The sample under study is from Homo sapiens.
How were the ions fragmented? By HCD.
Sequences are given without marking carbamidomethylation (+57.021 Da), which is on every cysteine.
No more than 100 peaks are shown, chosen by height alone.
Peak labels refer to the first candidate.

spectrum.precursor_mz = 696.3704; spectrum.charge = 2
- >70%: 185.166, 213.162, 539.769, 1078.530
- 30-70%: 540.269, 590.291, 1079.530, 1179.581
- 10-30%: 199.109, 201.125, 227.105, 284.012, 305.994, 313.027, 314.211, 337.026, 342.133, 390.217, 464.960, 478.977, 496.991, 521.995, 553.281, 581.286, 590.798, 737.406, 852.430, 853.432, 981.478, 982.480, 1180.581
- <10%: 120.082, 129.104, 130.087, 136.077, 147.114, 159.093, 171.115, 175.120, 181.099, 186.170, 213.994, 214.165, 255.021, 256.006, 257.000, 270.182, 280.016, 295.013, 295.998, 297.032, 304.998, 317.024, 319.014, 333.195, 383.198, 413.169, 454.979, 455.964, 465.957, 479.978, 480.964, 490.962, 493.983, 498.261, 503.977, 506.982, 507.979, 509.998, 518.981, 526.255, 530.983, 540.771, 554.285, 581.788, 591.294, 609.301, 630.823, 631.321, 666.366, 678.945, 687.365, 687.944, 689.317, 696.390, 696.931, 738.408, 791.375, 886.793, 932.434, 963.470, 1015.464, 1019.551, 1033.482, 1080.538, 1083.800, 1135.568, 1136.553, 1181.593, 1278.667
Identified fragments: y9 1078.530, b2 213.162, y9++ 539.769, a2 185.166, y10 1179.581, y9 iso1 1079.530, y10++ 590.291, y9++ iso1 540.269, y7 852.430, y8 981.478, y10 iso1 1180.581, y4 553.281, b3 314.211, y10++ iso1 590.798, y10-H2O++ 581.286, y6 737.406, y3 390.217, y7 iso1 853.432, int. VT 201.125, int. TP 199.109, y8 iso1 982.480, int. PE 227.105, int. PED 342.133, y5 666.366, y9 iso2 1080.538, y10-H2O++ iso1 581.788, y11-H2O++ 630.823, int. TP-CO 171.115, y6 iso1 738.408, imm W 159.093, y1 147.114, b2 iso1 214.165, y11-H2O++ iso1 631.321, p-H2O++ 687.365, y10 iso2 1181.593, a2 iso1 186.170, y4 iso1 554.285, int. PEDALY 689.317, y1-NH3 130.087, imm Y 136.077, y2 333.195, y1-H2O 129.104, int. PEDAL 526.255, y8-H2O 963.470, int. PEDA 413.169, y9++ iso2 540.771, int. TP-H2O 181.099
Hits: {"IVTPEDALYGWK": "99%"}
Molecular formula: C66H98N14O19
Calculated monoisotopic mass: 1390.7133 Da
Intensity explained: 79%
Protein: Pantetheine hydrolase VNN2 (VNN2, O95498)
Protein positions: 76-87
Taxon: Homo sapiens